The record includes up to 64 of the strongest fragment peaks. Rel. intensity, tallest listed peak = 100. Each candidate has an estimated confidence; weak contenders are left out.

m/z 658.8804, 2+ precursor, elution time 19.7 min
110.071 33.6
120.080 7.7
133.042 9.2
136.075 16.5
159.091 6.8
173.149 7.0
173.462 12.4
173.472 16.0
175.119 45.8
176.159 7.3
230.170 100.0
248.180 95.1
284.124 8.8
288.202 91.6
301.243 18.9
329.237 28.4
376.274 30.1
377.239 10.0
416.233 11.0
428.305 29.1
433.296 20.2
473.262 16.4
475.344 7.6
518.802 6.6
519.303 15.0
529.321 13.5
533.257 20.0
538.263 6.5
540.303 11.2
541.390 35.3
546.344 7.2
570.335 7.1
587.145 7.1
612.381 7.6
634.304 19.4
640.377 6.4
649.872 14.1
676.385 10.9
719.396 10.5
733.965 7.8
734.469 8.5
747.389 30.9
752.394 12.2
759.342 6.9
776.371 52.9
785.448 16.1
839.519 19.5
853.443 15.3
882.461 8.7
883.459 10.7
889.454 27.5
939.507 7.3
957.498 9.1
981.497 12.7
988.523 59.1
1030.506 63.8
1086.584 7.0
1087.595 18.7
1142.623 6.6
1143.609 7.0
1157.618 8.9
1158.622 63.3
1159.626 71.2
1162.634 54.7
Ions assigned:
175.12 → y(1)
230.17 → whole tag
301.24 → a(1)
329.24 → b(1)
428.31 → b(2)
541.39 → b(3)
649.87 → prec-H2O++
759.34 → y(7)-NH3
776.37 → y(7)
839.52 → b(6)
889.45 → y(8)
988.52 → y(9)
Suggested sequence: [TMT6plex]-VVLPSNMATR
Match confidence: high
PTMs: a TMT 6/10/11-plex tag on the N-terminus
Explained intensity: 31%
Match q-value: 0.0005
Precursor neutral mass: 1315.746 Da

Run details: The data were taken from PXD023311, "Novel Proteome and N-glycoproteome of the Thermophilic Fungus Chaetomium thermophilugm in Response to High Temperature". Biological source: Thermochaetoides thermophila. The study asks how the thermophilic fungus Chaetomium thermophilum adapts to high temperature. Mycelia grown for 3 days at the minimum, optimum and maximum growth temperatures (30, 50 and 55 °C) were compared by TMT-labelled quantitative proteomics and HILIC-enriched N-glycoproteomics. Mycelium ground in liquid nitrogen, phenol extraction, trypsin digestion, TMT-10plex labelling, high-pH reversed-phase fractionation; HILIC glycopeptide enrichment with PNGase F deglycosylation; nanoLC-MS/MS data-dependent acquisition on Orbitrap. The protease here was trypsin. The spectra come from Q Exactive Plus, and fragmentation was by HCD.